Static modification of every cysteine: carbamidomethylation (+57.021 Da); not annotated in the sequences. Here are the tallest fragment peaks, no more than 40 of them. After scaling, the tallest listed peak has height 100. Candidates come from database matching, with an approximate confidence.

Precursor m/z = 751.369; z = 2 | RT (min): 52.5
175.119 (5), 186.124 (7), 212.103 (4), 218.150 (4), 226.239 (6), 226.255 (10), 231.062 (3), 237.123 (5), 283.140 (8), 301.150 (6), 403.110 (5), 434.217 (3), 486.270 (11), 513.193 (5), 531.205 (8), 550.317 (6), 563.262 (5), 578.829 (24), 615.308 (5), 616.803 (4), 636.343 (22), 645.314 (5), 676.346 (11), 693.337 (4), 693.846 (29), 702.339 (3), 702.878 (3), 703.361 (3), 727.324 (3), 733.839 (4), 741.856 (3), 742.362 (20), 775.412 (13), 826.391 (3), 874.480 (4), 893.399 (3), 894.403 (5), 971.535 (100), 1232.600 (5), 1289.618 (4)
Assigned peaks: 175.119 (y1+); 186.124 (internal GK); 231.062 (b2+); 301.150 (internal N(+0.98)GK); 403.110 (b4+); 434.217 (y3+); 486.270 (y8++); 513.193 (b5-H2O+); 531.205 (b5+); 550.317 (y9++); 563.262 (y4+); 578.829 (y10++); 636.343 (y11++); 676.346 (y5+); 727.324 (b7+); 742.362 (p-H2O++); 775.412 (y6+); 826.391 (b8+); 874.480 (y7+); 971.535 (y8+)
Best match: DDN(+0.98)GKPVVLECVR
Est. probability: 99%
Molecular formula: C62H104N18O23S | Matched intensity: 69% | Bond coverage: 10 of 12 | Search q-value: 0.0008 | Neutral mass: 1500.723 Da | Stretches of unproven order: C11-V12

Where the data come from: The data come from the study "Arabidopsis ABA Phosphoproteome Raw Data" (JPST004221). Origin (species): Arabidopsis thaliana. Conditions of this sample: strain: Col-0; genotype: wild type; material: root; treatment: abscisic acid (ABA); dose: 50 µM; time: 0 min; extract: phosphopeptide enrichment (HAMMOC). The enzyme used for digestion was trypsin. Recorded with HCD fragmentation (instrument: Q Exactive).